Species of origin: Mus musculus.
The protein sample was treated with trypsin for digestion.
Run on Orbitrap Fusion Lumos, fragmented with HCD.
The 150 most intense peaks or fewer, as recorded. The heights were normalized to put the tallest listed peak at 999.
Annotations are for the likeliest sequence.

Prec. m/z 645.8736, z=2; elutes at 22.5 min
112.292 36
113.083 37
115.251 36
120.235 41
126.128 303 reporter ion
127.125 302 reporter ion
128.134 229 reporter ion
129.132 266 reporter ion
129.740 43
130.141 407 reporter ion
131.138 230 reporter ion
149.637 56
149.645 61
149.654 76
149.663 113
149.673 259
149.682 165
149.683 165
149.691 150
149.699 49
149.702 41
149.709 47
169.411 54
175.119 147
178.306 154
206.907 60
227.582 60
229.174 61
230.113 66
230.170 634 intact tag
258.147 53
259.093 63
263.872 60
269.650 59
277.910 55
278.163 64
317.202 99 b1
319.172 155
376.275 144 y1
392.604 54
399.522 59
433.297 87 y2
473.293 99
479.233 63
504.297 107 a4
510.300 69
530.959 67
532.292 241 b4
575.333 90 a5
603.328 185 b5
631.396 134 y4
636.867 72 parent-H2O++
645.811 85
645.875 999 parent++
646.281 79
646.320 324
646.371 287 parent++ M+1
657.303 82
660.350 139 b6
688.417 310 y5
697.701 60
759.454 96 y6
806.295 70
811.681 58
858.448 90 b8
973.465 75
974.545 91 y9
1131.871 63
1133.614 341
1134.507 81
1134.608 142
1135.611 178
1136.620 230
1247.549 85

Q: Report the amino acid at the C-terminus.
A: The residue is lysine (K).

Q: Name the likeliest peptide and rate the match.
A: (tmt)-SSGAAGPTGK(tmt) (confidence 99%)